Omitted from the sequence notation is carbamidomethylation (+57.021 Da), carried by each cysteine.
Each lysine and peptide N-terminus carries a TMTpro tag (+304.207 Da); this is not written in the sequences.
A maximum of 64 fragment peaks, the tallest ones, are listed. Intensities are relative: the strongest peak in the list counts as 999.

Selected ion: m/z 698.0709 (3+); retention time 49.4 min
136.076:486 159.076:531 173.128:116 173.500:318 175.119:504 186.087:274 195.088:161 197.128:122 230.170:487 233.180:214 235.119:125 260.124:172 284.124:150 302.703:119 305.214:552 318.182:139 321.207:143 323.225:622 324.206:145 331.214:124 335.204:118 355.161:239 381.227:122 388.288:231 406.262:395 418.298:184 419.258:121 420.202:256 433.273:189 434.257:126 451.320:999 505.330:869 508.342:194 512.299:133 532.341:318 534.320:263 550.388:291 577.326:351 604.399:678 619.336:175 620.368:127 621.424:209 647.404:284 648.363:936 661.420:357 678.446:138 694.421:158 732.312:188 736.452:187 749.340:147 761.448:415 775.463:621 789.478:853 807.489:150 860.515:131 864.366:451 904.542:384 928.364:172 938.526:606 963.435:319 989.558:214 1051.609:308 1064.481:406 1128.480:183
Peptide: QTIQYIHPADAVK
Probability: 99%
Molecular formula: C83[13C]14H156N20[15N]4O26
Theoretical neutral mass: 2091.1974 Da
Precursor mass error: -3.1 ppm
Cleavages seen: 12 of 12
Residues whose order the peaks leave open: none
Peaks accounted for: 451.320 y1 | 789.478 y5-H2O | 604.399 y3-NH3 | 775.463 b4 | 938.526 b5 | 305.214 cleaved tag | 136.076 Y immonium | 904.542 y6 | 1051.609 b6 | 550.388 y2 | 647.404 b3 | 534.320 b2 | 355.161 internal PADA | 621.424 y3 | 433.273 b1 | 736.452 y4 | 807.489 y5 | 284.124 internal PAD | 512.299 y7-H2O^2 | 302.703 y3-NH3^2

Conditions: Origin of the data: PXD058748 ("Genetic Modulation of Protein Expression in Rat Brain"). Source organism: Rattus norvegicus. Recorded for this sample: material: whole brain. Peptides were generated by digestion with trypsin. Spectra were acquired by HCD fragmentation; the instrument was Orbitrap Fusion.